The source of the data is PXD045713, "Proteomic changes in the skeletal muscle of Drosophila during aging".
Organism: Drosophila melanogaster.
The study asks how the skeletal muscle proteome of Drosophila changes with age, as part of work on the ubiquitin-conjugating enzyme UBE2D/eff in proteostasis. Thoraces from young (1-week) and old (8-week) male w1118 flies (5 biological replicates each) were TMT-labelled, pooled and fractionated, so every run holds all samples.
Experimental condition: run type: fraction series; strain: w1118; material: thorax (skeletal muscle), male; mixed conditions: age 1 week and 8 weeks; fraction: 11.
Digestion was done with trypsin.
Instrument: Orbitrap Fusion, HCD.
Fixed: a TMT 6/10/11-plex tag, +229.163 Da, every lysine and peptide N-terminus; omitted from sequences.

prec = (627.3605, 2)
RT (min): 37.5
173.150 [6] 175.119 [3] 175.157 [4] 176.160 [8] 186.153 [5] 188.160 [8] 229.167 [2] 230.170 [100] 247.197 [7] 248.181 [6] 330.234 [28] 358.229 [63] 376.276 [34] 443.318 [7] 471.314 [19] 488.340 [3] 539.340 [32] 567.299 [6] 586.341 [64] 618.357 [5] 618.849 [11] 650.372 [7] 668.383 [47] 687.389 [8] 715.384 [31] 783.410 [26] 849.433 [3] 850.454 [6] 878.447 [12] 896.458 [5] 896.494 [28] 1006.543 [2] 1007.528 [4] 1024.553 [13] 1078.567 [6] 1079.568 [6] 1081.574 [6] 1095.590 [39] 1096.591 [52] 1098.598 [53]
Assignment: AAVDEYK
Confidence in the match: 85%
Alternatives: anything else - 15%
Molecular formula: C51[13C]8H94N10[15N]2O17; Mass error: -0.4 ppm; Explained intensity: 53%; Bonds covered: 4 of 6; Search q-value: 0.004; Stretches of unproven order: A1-V3
Peak identities:
whole tag: 230.170
y1: 376.276
a3: 443.318
b3: 471.314
y2: 539.340
b4: 586.341
precursor-H2O++: 618.357
precursor-NH3++: 618.849
y3-H2O: 650.372
y3: 668.383
a5: 687.389
b5: 715.384
y4: 783.410
a6: 850.454
b6: 878.447